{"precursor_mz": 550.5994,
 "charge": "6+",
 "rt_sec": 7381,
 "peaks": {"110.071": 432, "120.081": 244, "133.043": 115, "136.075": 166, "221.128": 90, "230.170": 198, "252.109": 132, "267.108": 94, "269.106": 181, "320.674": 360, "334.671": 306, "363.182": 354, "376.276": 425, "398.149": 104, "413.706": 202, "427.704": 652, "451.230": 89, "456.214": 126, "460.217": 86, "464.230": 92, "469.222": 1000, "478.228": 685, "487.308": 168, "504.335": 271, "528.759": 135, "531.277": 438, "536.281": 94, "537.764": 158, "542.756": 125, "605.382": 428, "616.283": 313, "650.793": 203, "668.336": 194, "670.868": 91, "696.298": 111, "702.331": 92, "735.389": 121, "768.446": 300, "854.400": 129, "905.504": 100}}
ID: (tmt)-WDHGETFEC(cam)AVMHEALHNHYTQK(tmt), probability 99%
Calculated mass: 3297.5490 Da
Cleavages seen: 15 of 22
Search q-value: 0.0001
Observed mass: 3297.553 Da
Residues whose order the peaks leave open: W1-D2, F7-E8, A10-M12, A15-N18
Assigned peaks: 376.276 y1, 504.335 y2, 605.382 y3, 768.446 y4, 905.504 y5, 670.868 y9^2+, 735.389 y10^2+, 536.281 y11^3+, 531.277 b2, 668.336 b3, 334.671 b3^2+, 363.182 b4^2+, 854.400 b5, 427.704 b5^2+, 478.228 b6^2+, 616.283 b8^2+, 696.298 b9^2+, 487.308 y2-17, 469.222 b6-18^2+, 542.756 b7-18^2+, 252.109 int(HN), 267.108 int(HE), 269.106 int(MH), 398.149 int(MHE), 451.230 int(HEAL), 110.071 H immonium, 120.081 F immonium, 133.043 C(cam) immonium, 136.075 Y immonium, 230.170 tag ion

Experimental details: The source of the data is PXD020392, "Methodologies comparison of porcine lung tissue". Sample: Sus scrofa domesticus. Conditions of this sample: material: lung tissue; tmt mix: control and hydrogen sulfide inhalation lung samples; fraction: fraction 4. Digested with trypsin. Peptides were fragmented with HCD and the spectra were recorded on Orbitrap Fusion Lumos.